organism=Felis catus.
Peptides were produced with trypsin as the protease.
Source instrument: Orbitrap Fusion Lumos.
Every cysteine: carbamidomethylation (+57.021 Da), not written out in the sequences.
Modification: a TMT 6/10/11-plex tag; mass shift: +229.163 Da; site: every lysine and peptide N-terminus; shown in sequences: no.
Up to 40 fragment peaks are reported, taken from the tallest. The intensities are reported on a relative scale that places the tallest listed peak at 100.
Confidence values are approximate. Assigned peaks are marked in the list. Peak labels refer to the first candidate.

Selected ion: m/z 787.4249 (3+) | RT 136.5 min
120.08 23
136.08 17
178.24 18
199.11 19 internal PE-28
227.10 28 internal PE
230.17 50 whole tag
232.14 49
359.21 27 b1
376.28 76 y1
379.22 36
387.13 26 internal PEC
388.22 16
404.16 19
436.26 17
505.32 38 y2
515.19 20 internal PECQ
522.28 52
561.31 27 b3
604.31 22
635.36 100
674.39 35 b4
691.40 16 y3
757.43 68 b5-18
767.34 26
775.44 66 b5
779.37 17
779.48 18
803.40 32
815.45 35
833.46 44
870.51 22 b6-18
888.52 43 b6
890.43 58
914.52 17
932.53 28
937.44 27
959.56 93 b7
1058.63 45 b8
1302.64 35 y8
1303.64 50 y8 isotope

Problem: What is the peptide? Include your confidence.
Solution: ETTLTLAVPECQPWEK (high, 99%)

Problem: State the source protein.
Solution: Complement component C7 (C7, A0ABI7YWA4), residues 742 to 757.

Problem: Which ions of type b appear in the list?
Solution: b1, b3, b4, b5, b6, b7 and b8.